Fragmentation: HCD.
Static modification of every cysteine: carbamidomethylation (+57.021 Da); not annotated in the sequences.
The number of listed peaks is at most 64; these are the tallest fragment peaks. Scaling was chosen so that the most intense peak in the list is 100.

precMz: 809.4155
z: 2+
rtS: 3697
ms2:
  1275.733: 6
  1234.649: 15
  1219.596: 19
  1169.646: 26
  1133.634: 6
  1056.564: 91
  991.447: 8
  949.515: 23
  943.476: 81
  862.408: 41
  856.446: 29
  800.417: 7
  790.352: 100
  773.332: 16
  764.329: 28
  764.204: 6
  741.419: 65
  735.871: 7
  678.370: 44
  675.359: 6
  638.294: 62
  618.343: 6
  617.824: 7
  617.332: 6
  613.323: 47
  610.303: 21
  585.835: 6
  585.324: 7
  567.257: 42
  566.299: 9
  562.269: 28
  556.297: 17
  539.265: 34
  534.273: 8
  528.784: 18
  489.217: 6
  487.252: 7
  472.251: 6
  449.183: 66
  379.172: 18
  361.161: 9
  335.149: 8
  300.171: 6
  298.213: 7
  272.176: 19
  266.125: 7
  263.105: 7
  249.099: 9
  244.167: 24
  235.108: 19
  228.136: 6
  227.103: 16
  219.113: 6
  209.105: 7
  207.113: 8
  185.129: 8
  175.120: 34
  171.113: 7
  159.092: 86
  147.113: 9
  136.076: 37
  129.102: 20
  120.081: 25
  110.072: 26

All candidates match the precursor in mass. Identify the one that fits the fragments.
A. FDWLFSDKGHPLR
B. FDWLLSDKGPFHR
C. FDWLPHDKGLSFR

Which one? B, FDWLLSDKGPFHR. How many b and y ions match? 10 for A, 16 for B and 10 for C.

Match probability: 99%
Annotation: 1056.564 y9, 159.092 imm W, 943.476 y8, 449.183 b3, 741.419 y6, 613.323 y5, 678.370 y11++, 175.120 y1, 856.446 y7, 562.269 b4, 110.072 imm H, 1169.646 y10, 120.081 imm F, 272.176 WL-CO internal, 235.108 a2, 528.784 y9++, 556.297 y4, 534.273 a4, 585.324 y10++, 735.871 y12++, 800.417 parent-H2O++, 263.105 b2, 675.359 b5, 300.171 WL internal